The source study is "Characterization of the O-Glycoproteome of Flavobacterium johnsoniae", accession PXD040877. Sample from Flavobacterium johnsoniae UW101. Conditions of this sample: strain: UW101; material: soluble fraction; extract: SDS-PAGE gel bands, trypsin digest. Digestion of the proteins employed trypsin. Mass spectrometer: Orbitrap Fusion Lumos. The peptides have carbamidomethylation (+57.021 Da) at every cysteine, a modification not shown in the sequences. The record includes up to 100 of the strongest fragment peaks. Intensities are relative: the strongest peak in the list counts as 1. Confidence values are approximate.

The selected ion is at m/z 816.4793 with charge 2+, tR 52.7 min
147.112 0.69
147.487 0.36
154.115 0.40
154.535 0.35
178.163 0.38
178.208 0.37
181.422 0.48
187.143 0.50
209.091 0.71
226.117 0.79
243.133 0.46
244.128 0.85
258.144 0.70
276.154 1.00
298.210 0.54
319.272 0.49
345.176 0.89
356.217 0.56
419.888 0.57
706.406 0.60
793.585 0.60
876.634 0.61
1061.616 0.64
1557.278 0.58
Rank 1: DKTLLELLAFVIEK - fairly high
Molecular formula: C77H130N16O22
Bond coverage: 6 of 13
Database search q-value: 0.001
Protein: Carboxyl-terminal processing peptidase-1 (Fjoh_1430, A5FK03)
Location: 43-56
Taxon: Flavobacterium johnsoniae
Observed mass: 1630.944 Da
What each peak is: 147.112 [y1]; 226.117 [b2-18]; 243.133 [internal-LE]; 244.128 [b2]; 258.144 [y2-18]; 276.154 [y2]; 298.210 [internal-LLA]; 345.176 [b3]; 356.217 [internal-LLE]; 706.406 [y6]; 1061.616 [y9]